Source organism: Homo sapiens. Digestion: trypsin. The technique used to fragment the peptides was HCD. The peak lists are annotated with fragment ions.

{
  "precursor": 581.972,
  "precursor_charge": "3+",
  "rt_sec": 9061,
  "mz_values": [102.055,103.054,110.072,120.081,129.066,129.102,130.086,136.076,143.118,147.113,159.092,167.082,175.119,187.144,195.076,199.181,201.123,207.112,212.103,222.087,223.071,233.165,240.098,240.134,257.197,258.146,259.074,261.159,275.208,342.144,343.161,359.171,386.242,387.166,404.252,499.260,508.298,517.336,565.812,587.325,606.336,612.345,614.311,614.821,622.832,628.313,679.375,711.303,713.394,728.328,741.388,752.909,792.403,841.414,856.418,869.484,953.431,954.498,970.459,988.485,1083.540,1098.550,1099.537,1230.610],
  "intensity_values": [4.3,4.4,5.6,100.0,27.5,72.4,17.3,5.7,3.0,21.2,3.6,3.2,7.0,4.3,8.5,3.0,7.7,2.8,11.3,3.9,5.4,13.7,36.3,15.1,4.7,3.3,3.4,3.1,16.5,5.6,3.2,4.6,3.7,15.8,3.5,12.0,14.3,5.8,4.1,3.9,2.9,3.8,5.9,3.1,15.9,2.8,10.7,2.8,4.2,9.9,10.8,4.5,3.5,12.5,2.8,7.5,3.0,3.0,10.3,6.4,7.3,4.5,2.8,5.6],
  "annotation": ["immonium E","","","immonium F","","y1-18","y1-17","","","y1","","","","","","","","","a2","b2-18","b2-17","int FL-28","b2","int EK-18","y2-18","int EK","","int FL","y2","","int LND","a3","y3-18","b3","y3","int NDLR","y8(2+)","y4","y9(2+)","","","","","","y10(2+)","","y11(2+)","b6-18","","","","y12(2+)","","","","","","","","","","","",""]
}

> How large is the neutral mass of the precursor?
Computed: 1742.894 Da. Method: (m/z − 1.00728) × 3.

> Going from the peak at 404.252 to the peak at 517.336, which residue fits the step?
Taking the difference yields 113.084, in agreement with leucine or isoleucine (L/I), residue mass 113.084.

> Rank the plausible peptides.
(pyro)-QQFLNDLRNDIEKK [very high]

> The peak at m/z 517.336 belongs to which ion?
That peak, m/z 517.336, is y4: the last 4 residues (IEKK), charge 1+.

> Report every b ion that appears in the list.
b2 and b3.

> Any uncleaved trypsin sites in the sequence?
missed=2; after R8 and K13.

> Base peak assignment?
m/z: 120.081 | Ion: immonium F | Description: the immonium ion of phenylalanine